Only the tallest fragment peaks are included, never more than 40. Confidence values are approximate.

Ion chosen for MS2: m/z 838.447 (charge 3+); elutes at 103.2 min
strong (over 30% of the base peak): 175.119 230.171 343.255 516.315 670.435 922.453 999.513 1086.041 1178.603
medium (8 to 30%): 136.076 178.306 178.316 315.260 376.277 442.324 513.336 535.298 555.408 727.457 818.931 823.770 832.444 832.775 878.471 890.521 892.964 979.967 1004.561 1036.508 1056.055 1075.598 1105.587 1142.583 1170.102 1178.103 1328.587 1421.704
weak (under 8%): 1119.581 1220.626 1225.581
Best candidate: no confident match
Observed mass: 2512.319 Da

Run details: The sample was sourced from Arabidopsis thaliana. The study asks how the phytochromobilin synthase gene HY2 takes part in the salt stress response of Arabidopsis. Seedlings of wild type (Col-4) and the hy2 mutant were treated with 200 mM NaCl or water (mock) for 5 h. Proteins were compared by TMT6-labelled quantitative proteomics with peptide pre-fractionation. Sample conditions: strain: Col-4; material: seedlings; genotype: wild type; medium: half-strength Murashige and Skoog, 1% sucrose, agar; fraction: 5. Digestion was done with trypsin. MS2 spectra: HCD, acquired on Orbitrap Fusion Lumos.